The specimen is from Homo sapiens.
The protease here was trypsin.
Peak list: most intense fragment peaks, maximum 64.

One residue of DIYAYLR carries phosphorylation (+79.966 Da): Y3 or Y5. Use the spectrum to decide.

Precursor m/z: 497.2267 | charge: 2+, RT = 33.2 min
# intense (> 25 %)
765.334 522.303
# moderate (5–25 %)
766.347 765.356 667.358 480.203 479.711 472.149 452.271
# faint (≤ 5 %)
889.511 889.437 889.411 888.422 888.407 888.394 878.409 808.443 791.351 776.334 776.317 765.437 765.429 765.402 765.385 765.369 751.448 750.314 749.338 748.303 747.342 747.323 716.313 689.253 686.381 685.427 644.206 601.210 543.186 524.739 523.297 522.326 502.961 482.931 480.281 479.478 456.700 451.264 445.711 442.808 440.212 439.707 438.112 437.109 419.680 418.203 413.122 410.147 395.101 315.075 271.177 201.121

The peptide is DIY[Phospho]AYLR, with the modification on Y3. Ion evidence (b3 at 472.149, y4 at 522.303 and b4 at 543.186) fits Y3, not Y5.

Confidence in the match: 0.99
Fragment assignments: 201.121: a2 | 271.177: y2-NH3 | 315.075: Y[Phospho]A internal | 439.707: y6²⁺ | 451.264: y3 | 472.149: b3 | 522.303: y4 | 543.186: b4 | 748.303: y5-NH3 | 765.334: y5 | 878.409: y6